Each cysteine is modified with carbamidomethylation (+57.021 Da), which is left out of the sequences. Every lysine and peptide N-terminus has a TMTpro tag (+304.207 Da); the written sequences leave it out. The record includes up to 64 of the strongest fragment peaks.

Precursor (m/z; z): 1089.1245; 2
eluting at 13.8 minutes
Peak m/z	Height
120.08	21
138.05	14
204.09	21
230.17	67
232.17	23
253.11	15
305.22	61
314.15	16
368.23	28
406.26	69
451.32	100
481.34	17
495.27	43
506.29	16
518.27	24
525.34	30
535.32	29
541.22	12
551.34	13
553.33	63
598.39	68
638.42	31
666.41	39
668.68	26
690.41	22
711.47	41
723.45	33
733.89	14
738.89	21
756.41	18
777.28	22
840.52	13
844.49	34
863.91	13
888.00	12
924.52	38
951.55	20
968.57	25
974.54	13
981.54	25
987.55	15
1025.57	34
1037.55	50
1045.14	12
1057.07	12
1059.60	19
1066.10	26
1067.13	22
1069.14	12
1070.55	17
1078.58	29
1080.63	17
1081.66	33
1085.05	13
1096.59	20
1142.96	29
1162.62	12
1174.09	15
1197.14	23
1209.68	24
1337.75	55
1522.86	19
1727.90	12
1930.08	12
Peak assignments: 120.08: immonium F | 305.22: whole tag | 406.26: b(1) | 451.32: y(1) | 525.34: a(2) | 535.32: b(2)-H2O | 553.33: b(2) | 598.39: y(2) | 638.42: a(3) | 666.41: b(3) | 711.47: y(3) | 723.45: b(4) | 756.41: y(11)++ | 840.52: y(4) | 924.52: b(6) | 951.55: y(5)-NH3 | 968.57: y(5) | 1025.57: b(7) | 1078.58: b(8)-H2O | 1080.63: p-NH3++ | 1081.66: y(6) | 1096.59: b(8) | 1209.68: b(9) | 1337.75: b(10)
ID: TFIGNSTAIQELFK
Reliability: 99%
Modified residues: only the fixed ones | Intensity explained: 52% | Bond coverage: 12 of 13 | Specificity: one end was not made by the enzyme

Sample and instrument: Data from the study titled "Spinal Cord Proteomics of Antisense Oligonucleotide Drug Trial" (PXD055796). The biological source of the sample is Homo sapiens. Experimental condition: run type: fraction series; material: spinal cord tissue; extract: high-pH reversed-phase peptide fraction; fraction: 23. Cleaved with trypsin. MS2 spectra: HCD, acquired on Orbitrap Astral.